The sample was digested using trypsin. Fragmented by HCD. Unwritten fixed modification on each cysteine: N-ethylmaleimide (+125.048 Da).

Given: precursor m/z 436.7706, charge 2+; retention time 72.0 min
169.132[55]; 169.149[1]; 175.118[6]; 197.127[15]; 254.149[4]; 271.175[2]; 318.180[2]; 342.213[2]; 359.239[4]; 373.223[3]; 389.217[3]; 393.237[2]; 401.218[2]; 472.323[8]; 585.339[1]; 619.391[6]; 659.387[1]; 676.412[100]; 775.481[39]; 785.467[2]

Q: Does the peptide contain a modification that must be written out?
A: No, none.

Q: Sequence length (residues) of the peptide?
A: 8 amino acid residues.

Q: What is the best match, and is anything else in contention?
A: PVGFLAIR
How sure: secure
Alternatives: none in contention

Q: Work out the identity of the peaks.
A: y1 = 175.12, y3 = 359.24, y4 = 472.32, y5 = 619.39, y6 = 676.41, y7 = 775.48, b2 = 197.13, b3 = 254.15, b4 = 401.22, b6 = 585.34, y2-NH3 = 271.18, y3-NH3 = 342.21, y6-NH3 = 659.39, a2 = 169.13, a4 = 373.22, int(GFL) = 318.18, int(GFLA) = 389.22

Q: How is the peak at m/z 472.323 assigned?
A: For m/z 472.323, the assignment is y4: the last 4 residues (LAIR), charge 1+.